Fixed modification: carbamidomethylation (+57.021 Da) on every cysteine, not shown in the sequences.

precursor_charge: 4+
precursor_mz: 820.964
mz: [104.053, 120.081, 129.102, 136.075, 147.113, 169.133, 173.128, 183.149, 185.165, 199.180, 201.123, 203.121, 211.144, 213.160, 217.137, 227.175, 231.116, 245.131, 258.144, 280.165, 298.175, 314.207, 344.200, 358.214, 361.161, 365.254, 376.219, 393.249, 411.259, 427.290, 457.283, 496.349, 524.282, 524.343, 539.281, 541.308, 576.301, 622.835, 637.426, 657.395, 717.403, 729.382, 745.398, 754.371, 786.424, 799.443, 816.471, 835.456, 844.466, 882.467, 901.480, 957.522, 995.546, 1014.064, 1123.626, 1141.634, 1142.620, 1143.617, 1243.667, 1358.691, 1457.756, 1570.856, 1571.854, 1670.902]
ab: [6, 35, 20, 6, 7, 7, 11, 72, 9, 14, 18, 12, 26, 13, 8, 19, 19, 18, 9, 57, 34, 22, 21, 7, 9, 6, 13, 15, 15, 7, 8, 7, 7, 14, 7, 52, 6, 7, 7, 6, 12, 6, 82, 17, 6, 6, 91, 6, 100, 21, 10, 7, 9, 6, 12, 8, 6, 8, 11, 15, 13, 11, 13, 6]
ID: RVIGDFGVPISILIMVLVDTFIKNTYTQK
How sure: firm, 99%
Formula: C153H250N36O41S; Calculated monoisotopic mass: 3279.8305 Da; Backbone bonds with an ion: 18 of 28; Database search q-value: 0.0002
Peak identities: b8 = 844.47, a8 = 816.47, b7 = 745.40, int PI-CO = 183.15, int PIS-H2O = 280.17, b5 = 541.31, b2-NH3 2+ = 120.08, int PIS = 298.18, int PI = 211.14, int ISI = 314.21, int IMV = 344.20, y7 = 882.47, y1-H2O = 129.10, int IL = 227.18, int MV = 231.12, int IM = 245.13, int IS = 201.12, y6 = 754.37, y11 = 1358.69, int PISI = 411.26, int PISIL = 524.34, int IL-CO = 199.18, y3 = 376.22, y12 = 1457.76, int VI = 213.16, y13 13C = 1571.85, b11-H2O = 1123.63, a7 = 717.40, int MV-CO = 203.12, int IS-CO = 173.13, y10 = 1243.67, y13 = 1570.86, int VI-CO = 185.17, y2-NH3 = 258.14, y8 = 995.55, int LIMV = 457.28, b11 = 1141.63, y9 13C = 1143.62, int IM-CO = 217.14, y13 3+ = 524.28, y16 2+ = 957.52, int PISILI = 637.43, int LIM = 358.21, int ISIL = 427.29, y4 = 539.28, y1 = 147.11, Y immonium = 136.08, y9 = 1142.62, y12 2+ = 729.38, y17 2+ = 1014.06, M immonium = 104.05, y14 2+ = 835.46

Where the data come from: Origin (species): Rattus norvegicus. Conditions of this sample: method: nanoLC-MS/MS, data-dependent acquisition, label-free. Digestion protease: trypsin.